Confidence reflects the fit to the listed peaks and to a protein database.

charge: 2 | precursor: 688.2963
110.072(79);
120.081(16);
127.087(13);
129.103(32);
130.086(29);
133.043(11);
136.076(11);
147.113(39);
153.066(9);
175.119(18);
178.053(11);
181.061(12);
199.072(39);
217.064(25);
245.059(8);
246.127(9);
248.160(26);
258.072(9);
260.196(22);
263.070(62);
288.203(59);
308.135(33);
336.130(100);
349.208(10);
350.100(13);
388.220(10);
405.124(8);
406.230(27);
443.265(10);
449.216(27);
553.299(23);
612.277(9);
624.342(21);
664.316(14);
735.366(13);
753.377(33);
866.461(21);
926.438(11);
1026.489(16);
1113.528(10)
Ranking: {"M[+15.9949]DSC[+57.0215]IEAFGTTK": "near certain"}
PTMs: oxidation on M1 and carbamidomethylation on C4 | Calculated mass: 1374.5796 Da | Backbone bonds with an ion: 9 of 11 | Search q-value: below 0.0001 | From protein: DNA-directed RNA polymerase I subunit RPA49 (POLR1E, Q9GZS1) | Protein's organism: Homo sapiens | Measured neutral mass: 1374.578 Da
Explained peaks: {"120.081": "F immonium", "129.103": "y1-H2O", "130.086": "y1-NH3", "133.043": "C(cam) immonium", "147.113": "y1", "199.072": "b2-CH4SO", "245.059": "b2-H2O", "248.160": "y2", "263.070": "b2", "349.208": "y3", "350.100": "b3", "388.220": "y4-H2O", "406.230": "y4", "553.299": "y5", "735.366": "y7-H2O", "753.377": "y7", "866.461": "y8", "1026.489": "y9", "1113.528": "y10"}

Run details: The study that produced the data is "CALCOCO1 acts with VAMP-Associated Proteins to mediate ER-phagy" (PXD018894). The sample derives from Homo sapiens. Sample conditions: strain: Flp-In T-REx HEK293; material: cell lysate; genotype: stable expression of EGFP-CALCOCO1; treatment: bait: EGFP-CALCOCO1; extract: GFP immunoprecipitate. Digested with trypsin. The fragmentation method was HCD, and the measurements were made on Q Exactive.